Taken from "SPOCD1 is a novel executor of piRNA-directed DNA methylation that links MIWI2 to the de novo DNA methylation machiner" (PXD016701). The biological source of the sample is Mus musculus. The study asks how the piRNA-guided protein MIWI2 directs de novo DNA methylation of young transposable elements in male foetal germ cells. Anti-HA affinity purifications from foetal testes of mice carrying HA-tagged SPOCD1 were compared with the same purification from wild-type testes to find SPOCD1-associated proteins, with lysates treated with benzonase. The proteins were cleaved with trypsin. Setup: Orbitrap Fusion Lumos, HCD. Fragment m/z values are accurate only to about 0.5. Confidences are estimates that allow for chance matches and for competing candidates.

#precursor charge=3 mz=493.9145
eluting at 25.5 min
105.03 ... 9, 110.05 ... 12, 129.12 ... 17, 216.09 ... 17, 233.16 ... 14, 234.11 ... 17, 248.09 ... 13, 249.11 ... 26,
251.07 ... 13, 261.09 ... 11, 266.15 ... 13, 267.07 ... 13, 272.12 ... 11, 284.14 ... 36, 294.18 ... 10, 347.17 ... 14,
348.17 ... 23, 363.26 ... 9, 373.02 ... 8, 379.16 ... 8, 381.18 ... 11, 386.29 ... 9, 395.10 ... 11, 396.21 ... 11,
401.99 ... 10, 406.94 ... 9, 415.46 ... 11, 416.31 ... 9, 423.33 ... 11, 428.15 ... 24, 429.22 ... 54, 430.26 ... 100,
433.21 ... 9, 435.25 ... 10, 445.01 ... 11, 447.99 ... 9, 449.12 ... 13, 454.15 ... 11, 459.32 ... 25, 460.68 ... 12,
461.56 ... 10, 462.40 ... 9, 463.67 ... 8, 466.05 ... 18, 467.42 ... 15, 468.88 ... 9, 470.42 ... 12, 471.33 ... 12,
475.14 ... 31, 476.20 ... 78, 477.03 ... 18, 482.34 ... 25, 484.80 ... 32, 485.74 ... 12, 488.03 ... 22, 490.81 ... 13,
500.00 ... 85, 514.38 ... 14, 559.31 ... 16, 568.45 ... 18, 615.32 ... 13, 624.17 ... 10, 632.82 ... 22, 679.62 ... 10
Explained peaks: 272.12 y2, 514.38 y4, 615.32 y5, 500.00 y9++, 568.45 y10++, 632.82 y11++, 216.09 b2, 482.34 b4, 433.21 b8++, 110.05 H immonium
Leading candidate: SQEHPASQTNKPR - firm, 99%
Modifications: none
Formula: C60H98N22O22
Precursor error: -0.6 ppm
Share of listed intensity explained: 19%
Backbone bonds with an ion: 6 of 12
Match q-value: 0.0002
From protein: GATOR1 complex protein NPRL3 (Nprl3, Q8VIJ8)
Protein positions: 31-43
Species: Mus musculus
Neutral mass: 1478.722 Da
Order taken from the database: S1-Q2, P5-Q8, N10-K11, P12-R13